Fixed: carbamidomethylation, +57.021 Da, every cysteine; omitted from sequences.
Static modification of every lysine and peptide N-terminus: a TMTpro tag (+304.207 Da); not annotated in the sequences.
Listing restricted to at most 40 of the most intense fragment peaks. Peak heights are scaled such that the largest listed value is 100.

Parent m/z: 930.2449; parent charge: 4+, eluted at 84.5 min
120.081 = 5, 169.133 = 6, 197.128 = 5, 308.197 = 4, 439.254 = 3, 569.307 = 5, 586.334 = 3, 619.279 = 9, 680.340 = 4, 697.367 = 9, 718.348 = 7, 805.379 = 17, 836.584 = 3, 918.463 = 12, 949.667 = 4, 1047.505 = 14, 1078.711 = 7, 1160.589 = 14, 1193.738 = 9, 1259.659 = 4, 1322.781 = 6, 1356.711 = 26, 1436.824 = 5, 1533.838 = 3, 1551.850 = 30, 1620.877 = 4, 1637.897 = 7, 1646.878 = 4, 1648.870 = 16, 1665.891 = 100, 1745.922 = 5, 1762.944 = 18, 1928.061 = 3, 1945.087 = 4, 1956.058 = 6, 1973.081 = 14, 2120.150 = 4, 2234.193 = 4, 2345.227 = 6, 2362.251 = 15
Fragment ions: imm. F = 120.081, internal-PV-CO = 169.133, internal-PV = 197.128, internal-PPI = 308.197, internal-PVIE = 439.254, internal-PPIFN = 569.307, y5 = 619.279, internal-PPIFNQ = 697.367, y6 = 718.348, y7 = 805.379, b2 = 836.584, y8 = 918.463, b3 = 949.667, y9 = 1047.505, b4 = 1078.711, y10 = 1160.589, b5 = 1193.738, y11 = 1259.659, b6 = 1322.781, y12 = 1356.711, b7 = 1436.824, b8-H2O = 1533.838, b8 = 1551.850, a9 = 1637.897, b9-NH3 = 1648.870, b9 = 1665.891, b10-NH3 = 1745.922, b10 = 1762.944, a12 = 1945.087, b12-NH3 = 1956.058, b12 = 1973.081, b13 = 2120.150, b14 = 2234.193, b15-NH3 = 2345.227, b15 = 2362.251
Interpretation: VKLEDENDNPPIFNQPVIELSVSENNR
Reliability: 99%
Modifications: only the fixed ones
Chemical formula: C150[13C]14H263N39[15N]4O54
Theoretical neutral mass: 3716.9507 Da
Precursor error: -0.0 ppm
Bond coverage: 20 of 26
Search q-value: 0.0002
Order not shown by the fragments: V1-K2, P11-I12, S23-R27

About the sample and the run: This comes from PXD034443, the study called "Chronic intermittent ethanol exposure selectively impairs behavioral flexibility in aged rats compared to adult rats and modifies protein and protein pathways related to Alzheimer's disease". This one is from Rattus norvegicus. Conditions of this sample: material: hippocampus; time: aged (70 weeks old at start); tmt mix: ethanol gavage and water gavage rats; fraction: 23. Protease for the digest: trypsin. The data come from Q Exactive HF.